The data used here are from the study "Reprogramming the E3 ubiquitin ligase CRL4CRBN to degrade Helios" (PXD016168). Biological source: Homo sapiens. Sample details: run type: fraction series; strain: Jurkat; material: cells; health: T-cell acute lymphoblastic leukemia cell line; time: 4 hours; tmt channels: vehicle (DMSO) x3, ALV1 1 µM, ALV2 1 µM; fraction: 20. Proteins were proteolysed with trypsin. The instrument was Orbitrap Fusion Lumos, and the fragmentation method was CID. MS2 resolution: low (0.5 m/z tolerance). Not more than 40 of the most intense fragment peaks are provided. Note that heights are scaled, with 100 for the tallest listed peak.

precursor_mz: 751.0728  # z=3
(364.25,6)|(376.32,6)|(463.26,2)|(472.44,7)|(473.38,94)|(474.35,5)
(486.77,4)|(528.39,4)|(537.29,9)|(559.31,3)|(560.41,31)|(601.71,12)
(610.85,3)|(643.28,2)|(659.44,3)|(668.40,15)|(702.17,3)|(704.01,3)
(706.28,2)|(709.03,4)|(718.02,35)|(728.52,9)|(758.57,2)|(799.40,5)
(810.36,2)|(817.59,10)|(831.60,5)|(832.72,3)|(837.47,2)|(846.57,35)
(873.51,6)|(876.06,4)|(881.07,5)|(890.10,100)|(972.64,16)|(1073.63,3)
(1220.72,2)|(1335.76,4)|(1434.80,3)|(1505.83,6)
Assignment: (tmt)-EIEGSQVTFDVAWSPK(tmt) (prob. 99%)
Chemical formula: C97[13C]8H161N21[15N]2O31
Calculated monoisotopic mass: 2250.1938 Da
Precursor mass error: +1.2 ppm
Bond coverage: 11 of 15
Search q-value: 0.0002
Taxon: Homo sapiens
Residues the ladder does not order: E1-I2, E3-Q6
Identified fragments: 376.32 is y1+; 472.44 is b2+; 473.38 is y2+; 474.35 is y2+ iso1; 528.39 is b8-H2O++; 537.29 is b8++; 560.41 is y3+; 601.71 is b9-H2O++; 610.85 is b9++; 659.44 is b10-H2O++; 668.40 is b10++; 709.03 is b11-H2O++; 718.02 is b11++; 728.52 is y4-H2O+; 817.59 is y5+; 837.47 is b13-H2O++; 846.57 is b13++; 873.51 is b6+; 881.07 is b14-H2O++; 890.10 is b14++; 972.64 is b7+; 1073.63 is b8+; 1220.72 is b9+; 1335.76 is b10+; 1434.80 is b11+; 1505.83 is b12+